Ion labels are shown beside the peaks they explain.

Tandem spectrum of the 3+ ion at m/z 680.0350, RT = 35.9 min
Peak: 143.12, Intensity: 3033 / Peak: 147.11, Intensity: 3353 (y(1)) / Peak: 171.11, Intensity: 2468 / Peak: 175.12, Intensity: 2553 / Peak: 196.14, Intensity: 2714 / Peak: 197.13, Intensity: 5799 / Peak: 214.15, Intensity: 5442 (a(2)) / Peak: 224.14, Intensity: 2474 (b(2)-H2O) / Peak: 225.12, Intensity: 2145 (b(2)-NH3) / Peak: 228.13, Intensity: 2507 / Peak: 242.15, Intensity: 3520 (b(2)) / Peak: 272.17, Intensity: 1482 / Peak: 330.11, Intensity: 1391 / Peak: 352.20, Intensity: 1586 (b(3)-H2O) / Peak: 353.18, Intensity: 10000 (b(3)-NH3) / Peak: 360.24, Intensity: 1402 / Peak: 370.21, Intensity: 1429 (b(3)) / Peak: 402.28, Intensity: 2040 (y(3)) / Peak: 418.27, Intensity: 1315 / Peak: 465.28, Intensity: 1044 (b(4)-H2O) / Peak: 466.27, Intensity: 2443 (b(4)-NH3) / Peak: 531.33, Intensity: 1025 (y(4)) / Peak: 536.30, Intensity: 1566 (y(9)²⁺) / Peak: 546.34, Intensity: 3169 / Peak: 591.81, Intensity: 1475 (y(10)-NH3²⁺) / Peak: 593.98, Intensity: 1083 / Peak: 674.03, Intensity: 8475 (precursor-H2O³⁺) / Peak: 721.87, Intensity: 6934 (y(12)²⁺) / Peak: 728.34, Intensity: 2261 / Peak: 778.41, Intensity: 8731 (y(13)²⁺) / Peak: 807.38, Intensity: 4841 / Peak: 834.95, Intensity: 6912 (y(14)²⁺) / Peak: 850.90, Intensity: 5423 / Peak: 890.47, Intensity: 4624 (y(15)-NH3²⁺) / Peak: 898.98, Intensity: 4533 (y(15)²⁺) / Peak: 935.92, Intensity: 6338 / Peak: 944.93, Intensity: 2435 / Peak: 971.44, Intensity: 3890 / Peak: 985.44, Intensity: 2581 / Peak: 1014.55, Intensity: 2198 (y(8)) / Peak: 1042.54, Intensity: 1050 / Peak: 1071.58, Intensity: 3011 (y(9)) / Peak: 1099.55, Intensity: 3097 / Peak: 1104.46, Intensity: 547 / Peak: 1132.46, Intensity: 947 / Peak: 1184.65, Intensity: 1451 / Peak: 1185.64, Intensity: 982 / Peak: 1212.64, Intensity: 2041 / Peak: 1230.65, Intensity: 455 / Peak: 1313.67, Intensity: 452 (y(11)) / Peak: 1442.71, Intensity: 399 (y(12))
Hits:
#1 QLQLLENQGPEKEEVRK 99%
Mods: none; Molecular formula: C87H148N26O30; Bond coverage: 10 of 16; Protein match: Msx2-interacting protein (Spen, Q62504); Organism: Mus musculus; Order taken from the database: Q1-L2, N7-Q8, P10-E13, V15-R16

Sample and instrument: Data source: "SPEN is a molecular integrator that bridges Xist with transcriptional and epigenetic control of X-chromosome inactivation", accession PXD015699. Taxon: Mus musculus. Sample details: material: nuclear extract; extract: GFP-trap immunoprecipitate. The proteins underwent trypsin digestion. Setup: Q Exactive HF-X, HCD.